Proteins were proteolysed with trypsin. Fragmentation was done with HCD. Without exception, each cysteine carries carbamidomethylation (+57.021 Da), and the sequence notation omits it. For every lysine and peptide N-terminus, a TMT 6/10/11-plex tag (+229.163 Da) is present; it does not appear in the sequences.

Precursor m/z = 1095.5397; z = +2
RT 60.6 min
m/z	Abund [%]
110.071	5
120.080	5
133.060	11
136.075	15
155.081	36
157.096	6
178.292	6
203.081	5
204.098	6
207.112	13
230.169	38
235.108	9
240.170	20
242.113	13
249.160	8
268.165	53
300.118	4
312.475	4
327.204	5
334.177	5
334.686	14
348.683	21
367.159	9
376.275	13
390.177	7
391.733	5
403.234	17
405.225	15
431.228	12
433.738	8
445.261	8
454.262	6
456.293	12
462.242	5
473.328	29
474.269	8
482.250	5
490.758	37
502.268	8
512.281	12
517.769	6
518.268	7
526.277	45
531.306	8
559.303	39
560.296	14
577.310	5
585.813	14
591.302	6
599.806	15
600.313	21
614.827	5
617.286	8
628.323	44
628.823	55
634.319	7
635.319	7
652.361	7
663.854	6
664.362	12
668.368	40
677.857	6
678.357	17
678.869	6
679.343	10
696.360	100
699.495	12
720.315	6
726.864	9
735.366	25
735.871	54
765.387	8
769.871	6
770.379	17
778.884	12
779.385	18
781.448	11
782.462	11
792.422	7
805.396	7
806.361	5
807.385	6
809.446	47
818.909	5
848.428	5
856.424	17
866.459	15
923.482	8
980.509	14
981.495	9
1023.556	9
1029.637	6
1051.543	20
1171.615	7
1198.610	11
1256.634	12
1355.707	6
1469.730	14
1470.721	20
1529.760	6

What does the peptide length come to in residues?
Its length is 20 residues.

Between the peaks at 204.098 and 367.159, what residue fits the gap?
Taking the difference yields 163.061, in agreement with tyrosine (Y), residue mass 163.063.

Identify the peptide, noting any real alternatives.
TNNHIGGGAFGVDSPGLYAN
Confidence: confident, 99%

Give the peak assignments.
133.06 = y1; 204.10 = y2; 367.16 = y3; 634.32 = y6; 445.26 = b2; 559.30 = b3; 696.36 = b4; 809.45 = b5; 866.46 = b6; 923.48 = b7; 980.51 = b8; 1051.54 = b9; 1198.61 = b10; 599.81 = b10²⁺; 628.32 = b11²⁺; 677.86 = b12²⁺; 1469.73 = b13; 735.37 = b13²⁺; 778.88 = b14²⁺; 617.29 = y6-NH3; 807.39 = y17-H2O²⁺; 678.36 = b4-H2O; 679.34 = b4-NH3; 792.42 = b5-NH3; 591.30 = b10-NH3²⁺; 726.86 = b13-NH3²⁺; 769.87 = b14-H2O²⁺; 770.38 = b14-NH3²⁺; 531.31 = a3; 668.37 = a4; 781.45 = a5; 1023.56 = a9; 242.11 = SPG internal; 268.17 = PGL internal; 300.12 = DSP internal; 334.18 = GLY internal; 431.23 = PGLY internal; 502.27 = PGLYA internal; 110.07 = Imm-H; 120.08 = Imm-F; 136.08 = Imm-Y; 230.17 = intact tag; 600.31 = b10²⁺ iso1; 628.82 = b11²⁺ iso1; 779.39 = b14²⁺ iso1; 1470.72 = b13 iso1

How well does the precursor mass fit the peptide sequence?
Theory gives m/z 1095.5425; the error is then -2.6 ppm.

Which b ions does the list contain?
b2, b3, b4, b5, b6, b7, b8, b9, b10, b11, b12, b13 and b14.

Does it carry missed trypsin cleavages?
No site was missed.

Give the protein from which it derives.
Inner nuclear membrane protein Man1 (Lemd3, Q9WU40, Mus musculus), residues 399 to 418.